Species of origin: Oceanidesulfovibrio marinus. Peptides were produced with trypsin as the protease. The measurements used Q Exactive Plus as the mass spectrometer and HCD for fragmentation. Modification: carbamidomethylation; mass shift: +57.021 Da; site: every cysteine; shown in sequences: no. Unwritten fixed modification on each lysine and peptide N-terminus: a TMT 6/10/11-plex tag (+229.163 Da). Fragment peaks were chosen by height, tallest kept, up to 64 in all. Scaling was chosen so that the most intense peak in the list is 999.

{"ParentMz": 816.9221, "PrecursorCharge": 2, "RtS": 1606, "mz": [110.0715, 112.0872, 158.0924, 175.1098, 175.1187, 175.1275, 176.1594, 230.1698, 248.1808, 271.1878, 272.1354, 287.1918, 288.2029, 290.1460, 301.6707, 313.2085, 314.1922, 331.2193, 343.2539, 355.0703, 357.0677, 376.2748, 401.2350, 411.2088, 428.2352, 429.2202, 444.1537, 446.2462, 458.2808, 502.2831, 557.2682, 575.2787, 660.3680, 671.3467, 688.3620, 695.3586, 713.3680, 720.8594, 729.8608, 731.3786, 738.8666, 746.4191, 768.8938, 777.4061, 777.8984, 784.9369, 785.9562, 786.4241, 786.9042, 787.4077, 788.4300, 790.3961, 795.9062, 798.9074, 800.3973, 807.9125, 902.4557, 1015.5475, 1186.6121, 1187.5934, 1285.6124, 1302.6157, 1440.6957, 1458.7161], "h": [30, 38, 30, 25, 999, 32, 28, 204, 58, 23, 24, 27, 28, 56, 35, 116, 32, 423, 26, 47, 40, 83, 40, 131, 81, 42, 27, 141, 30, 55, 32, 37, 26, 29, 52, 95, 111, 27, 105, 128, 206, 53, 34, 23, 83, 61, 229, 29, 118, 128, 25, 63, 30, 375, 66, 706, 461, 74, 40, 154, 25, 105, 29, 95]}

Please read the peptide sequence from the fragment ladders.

Neutral precursor mass: 1631.830 Da, from m/z 816.9221 at charge 2+.

Reading from the C-terminal end, the y series starts at water plus a proton (19.018):
y1 175.1187: +156.1009 = R
y2 331.2193: +156.1006 = R
y3 446.2462: +115.0269 = D
y 731.3786: +285.1324 = perhaps E + R, or V + W (order unknown)
Going from the last y ion to the whole peptide (MH+): 901.46 = a stretch of undetermined residues

Start at 1.007 (a proton) and follow the b series from the N-terminus:
b1 287.1918: +286.1845 = G with the terminal +229.16
b2 401.2350: +114.0432 = N
b3 502.2831: +101.0481 = T
b4 688.3620: +186.0789 = W
b6 902.4557: +214.0937 = perhaps D + V (order unknown)
b7 1015.5475: +113.0918 = L/I
b9 1187.5934: +172.0459 = perhaps D + G (order unknown)
b10 1302.6157: +115.0223 = D
b11 1458.7161: +156.1004 = R
From the last b ion to the whole peptide (MH+, less water): 156.11 = R

Sequence with mass gaps: GNTW<gap 214.0937>L<gap 172.0459>DRR. I and L are not distinguished.

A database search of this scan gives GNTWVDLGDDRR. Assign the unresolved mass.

The gap of 214.0937 is VD, calculated 214.095.
The gap of 172.0459 is GD, calculated 172.048.
The whole peptide comes to 1631.822 Da, against 1631.830 measured.

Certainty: 99%
Peaks accounted for: {"175.1187": "y1", "331.2193": "y2", "446.2462": "y3", "731.3786": "y6", "287.1918": "b1", "401.2350": "b2", "502.2831": "b3", "688.3620": "b4", "902.4557": "b6", "1015.5475": "b7", "1187.5934": "b9", "1302.6157": "b10", "1458.7161": "b11", "729.8608": "b11^2+", "158.0924": "y1-NH3", "313.2085": "y2-H2O", "314.1922": "y2-NH3", "428.2352": "y3-H2O", "429.2202": "y3-NH3", "713.3680": "y6-H2O", "1440.6957": "b11-H2O", "720.8594": "b11-H2O^2+", "660.3680": "a4", "807.9125": "p-H2O^2+", "272.1354": "internal DR", "112.0872": "imm R-NH3", "230.1698": "intact tag"}